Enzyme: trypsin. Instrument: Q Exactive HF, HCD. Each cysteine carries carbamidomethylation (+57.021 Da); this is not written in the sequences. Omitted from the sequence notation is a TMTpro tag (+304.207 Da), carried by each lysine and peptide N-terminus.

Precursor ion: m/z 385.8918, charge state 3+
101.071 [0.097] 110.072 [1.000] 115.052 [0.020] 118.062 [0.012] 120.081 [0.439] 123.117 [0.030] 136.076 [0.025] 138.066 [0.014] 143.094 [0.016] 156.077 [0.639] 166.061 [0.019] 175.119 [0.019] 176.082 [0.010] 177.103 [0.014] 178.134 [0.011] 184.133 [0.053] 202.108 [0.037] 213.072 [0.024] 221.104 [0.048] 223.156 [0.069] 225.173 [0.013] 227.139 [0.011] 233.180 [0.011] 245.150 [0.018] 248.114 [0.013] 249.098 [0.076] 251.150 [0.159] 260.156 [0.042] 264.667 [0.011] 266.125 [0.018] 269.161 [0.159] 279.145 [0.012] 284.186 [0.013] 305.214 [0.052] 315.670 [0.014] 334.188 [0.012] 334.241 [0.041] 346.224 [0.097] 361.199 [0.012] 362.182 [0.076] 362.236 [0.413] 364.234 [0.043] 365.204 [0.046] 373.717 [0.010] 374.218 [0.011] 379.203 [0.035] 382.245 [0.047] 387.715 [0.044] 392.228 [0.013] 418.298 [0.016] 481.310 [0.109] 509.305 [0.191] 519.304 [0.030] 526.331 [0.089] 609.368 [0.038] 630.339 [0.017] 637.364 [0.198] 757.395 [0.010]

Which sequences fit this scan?
1. GFQHLLH (prob. 99%)

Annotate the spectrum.
101.071 Q immonium; 110.072 H immonium; 120.081 F immonium; 138.066 y1-H2O; 156.077 y1; 251.150 y2-H2O; 260.156 y4²⁺; 266.125 internal QH; 269.161 y2; 305.214 tag ion; 315.670 y5-NH3²⁺; 334.241 a1; 362.236 b1; 364.234 y3-H2O; 379.203 b4-NH3²⁺; 382.245 y3; 387.715 b4²⁺; 481.310 a2; 509.305 b2; 519.304 y4; 609.368 a3; 630.339 y5-NH3; 637.364 b3; 757.395 b4-NH3

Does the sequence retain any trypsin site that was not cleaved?
The peptide contains none.

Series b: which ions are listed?
b1, b2, b3 and b4.

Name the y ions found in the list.
y1, y2, y3 and y4.